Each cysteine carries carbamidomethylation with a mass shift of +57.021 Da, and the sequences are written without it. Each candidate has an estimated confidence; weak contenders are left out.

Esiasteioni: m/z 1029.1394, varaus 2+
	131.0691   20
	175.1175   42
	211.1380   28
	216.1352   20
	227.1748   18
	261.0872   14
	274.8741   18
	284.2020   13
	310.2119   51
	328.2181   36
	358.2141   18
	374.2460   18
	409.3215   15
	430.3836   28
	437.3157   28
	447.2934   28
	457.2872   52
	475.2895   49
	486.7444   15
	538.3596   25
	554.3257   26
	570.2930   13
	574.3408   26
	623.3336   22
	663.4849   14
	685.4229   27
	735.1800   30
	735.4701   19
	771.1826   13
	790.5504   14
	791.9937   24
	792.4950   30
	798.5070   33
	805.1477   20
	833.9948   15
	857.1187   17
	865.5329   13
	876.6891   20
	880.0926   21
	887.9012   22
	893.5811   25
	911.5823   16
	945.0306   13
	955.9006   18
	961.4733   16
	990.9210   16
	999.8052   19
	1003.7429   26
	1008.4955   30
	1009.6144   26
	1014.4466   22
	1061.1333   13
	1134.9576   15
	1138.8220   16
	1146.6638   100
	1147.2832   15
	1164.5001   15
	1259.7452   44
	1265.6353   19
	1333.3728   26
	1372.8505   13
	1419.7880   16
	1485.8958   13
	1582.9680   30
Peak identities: 175.1175: y1 +R; 1146.6638: y10; 1259.7452: y11 +L; 1372.8505: y12 +I; 1485.8958: y13 +L; 1582.9680: y14 +P; 791.9937: y14^2; 865.5329: y15^2 +F; 227.1748: b2 +LI; 328.2181: b3 +T; 475.2895: b4 +F; 685.4229: b6 +PL; 798.5070: b7 +I; 911.5823: b8 +L; 310.2119: b3-H2O; 554.3257: b5-H2O; 893.5811: b8-H2O; 447.2934: a4; 792.4950: y14^2+i
Peptide candidates: {"LITFPLILPTVLVAMLFR": "strong"}
Theoretical neutral mass: 2056.2523 Da
Matched intensity: 41%
Cleavages seen: 8 of 17
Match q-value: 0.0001

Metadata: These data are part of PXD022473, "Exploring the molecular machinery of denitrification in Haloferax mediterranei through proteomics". The sample derives from Haloferax mediterranei ATCC 33500. Conditions of this sample: strain: R-4 (ATCC 33500); material: membrane fraction (detergent micelles); genotype: wild type; treatment: anaerobic with 50 mM nitrate (denitrifying); time: 6 days anaerobic incubation; medium: 20% salt water with 0.5% yeast extract; extract: Triton X-100 solubilised membrane proteins; method: reversed-phase peptide LC, positive ESI QTOF, Auto MS/MS. Digestion was done with trypsin. The fragmentation method was CID.